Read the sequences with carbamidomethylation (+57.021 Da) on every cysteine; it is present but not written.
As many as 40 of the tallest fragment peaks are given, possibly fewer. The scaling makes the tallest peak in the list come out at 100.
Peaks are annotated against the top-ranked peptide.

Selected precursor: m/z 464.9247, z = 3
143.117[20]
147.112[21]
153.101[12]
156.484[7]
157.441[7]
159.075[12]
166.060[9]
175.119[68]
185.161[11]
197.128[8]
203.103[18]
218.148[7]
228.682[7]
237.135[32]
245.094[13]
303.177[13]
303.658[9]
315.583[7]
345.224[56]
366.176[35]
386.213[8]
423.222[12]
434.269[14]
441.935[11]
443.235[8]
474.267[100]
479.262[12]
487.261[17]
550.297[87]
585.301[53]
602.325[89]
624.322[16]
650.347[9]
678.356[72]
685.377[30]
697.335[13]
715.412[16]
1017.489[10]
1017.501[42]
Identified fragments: y1 at 175.119 | b2 at 237.135 | y3 at 345.224 | b3 at 366.176 | y10^3 at 386.213 | y4 at 474.267 | b4 at 479.262 | b5 at 550.297 | y5-17 at 585.301 | y5 at 602.325 | b6 at 678.356 | y6 at 715.412
Interpretation: VHELAQIQEGLR 99%
PTMs: none
Molecular formula: C60H101N19O19
Theoretical neutral mass: 1391.7521 Da
Precursor mass error: +0.1 ppm
Matched intensity: 63%
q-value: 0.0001
Protein match: AIP3 domain-containing protein (C14F11.4, B3WFT8)
Residues: 140-151
Observed mass: 1391.752 Da
Stretches of unproven order: V1-H2, G10-L11

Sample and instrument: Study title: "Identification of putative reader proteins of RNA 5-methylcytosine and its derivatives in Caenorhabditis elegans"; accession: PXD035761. The sample derives from Caenorhabditis elegans. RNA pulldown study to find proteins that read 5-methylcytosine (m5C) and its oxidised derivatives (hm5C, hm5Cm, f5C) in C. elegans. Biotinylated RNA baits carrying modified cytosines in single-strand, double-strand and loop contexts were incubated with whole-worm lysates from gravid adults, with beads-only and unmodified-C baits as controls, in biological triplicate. Proteins were cut into peptides with trypsin. Source instrument: Q Exactive. Charge deconvolution was applied to those fragments whose charge was readable.